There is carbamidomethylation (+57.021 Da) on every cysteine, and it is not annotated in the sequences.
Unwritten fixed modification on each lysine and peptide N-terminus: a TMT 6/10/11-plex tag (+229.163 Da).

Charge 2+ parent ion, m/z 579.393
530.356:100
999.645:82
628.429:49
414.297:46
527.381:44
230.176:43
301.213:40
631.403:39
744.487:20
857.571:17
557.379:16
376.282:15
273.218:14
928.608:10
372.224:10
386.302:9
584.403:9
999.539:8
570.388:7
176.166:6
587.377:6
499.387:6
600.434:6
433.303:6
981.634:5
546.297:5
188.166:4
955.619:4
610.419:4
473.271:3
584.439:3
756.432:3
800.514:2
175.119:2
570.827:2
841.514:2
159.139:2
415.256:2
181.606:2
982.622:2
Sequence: ALLTPGK
How sure: secure
Modifications: only the fixed ones; Matched intensity: 64%; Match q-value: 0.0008; Residues the ladder does not order: none
Identified fragments:
530.356:100 [y3]
999.645:82 [?]
628.429:49 [b4]
414.297:46 [b2]
527.381:44 [b3]
230.176:43 [?]
301.213:40 [b1]
631.403:39 [y4]
744.487:20 [y5]
857.571:17 [y6]
557.379:16 [?]
376.282:15 [y1]
273.218:14 [a1]
928.608:10 [?]
372.224:10 [?]
386.302:9 [a2]
584.403:9 [?]
999.539:8 [?]
570.388:7 [precursor-H2O²⁺]
176.166:6 [?]
587.377:6 [?]
499.387:6 [a3]
600.434:6 [a4]
433.303:6 [y2]
981.634:5 [?]
546.297:5 [?]
188.166:4 [?]
955.619:4 [?]
610.419:4 [b4-H2O]
473.271:3 [?]
584.439:3 [?]
756.432:3 [?]
800.514:2 [?]
175.119:2 [?]
570.827:2 [?]
841.514:2 [?]
159.139:2 [?]
415.256:2 [?]
181.606:2 [?]
982.622:2 [?]

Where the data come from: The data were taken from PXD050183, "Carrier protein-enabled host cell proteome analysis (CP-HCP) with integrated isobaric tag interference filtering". Organism: Escherichia coli. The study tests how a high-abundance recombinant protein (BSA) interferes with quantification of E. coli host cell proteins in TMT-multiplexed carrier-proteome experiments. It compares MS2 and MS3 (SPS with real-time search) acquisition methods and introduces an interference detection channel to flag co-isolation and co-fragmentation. Experimental condition: strain: DH5-alpha; material: cell lysate digest; medium: LB broth. Cleavage enzyme: trypsin. MS instrument: Orbitrap Fusion | fragmentation: HCD.